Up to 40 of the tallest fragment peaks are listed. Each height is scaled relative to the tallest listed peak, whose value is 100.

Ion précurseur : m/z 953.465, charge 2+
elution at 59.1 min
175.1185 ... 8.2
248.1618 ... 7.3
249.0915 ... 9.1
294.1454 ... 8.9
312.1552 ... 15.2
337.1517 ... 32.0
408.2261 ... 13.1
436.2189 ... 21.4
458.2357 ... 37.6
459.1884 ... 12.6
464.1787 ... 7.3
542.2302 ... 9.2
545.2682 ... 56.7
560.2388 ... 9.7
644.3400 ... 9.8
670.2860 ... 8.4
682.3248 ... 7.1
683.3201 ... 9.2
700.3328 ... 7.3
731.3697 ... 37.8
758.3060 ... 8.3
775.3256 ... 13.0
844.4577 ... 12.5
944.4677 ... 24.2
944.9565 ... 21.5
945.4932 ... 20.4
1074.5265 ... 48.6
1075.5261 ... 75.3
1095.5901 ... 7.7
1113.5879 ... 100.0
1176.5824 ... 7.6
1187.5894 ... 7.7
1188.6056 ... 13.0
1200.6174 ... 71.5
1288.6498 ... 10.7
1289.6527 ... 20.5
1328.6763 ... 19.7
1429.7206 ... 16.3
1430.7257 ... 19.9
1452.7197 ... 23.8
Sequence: EPQVYTLPPSR[Deamidated]EEMTK (confidence 0.30)
Peak annotations:
y2	248.1618
b3-18	337.1517
b4-18	436.2189
b6-18	700.3328
parent-18^2	944.4677
parent-17^2	944.9565
y9	1075.5261
y10	1188.6056
y11	1289.6527
y12	1452.7197

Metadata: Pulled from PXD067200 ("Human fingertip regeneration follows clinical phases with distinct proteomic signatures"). Sampled organism(s): Homo sapiens. Experimental condition: material: wound fluid; clinical group: fingertip amputation wound; treatment: silicone finger cap. Digestion enzyme: trypsin. Tandem mass spectra were obtained on Q Exactive HF.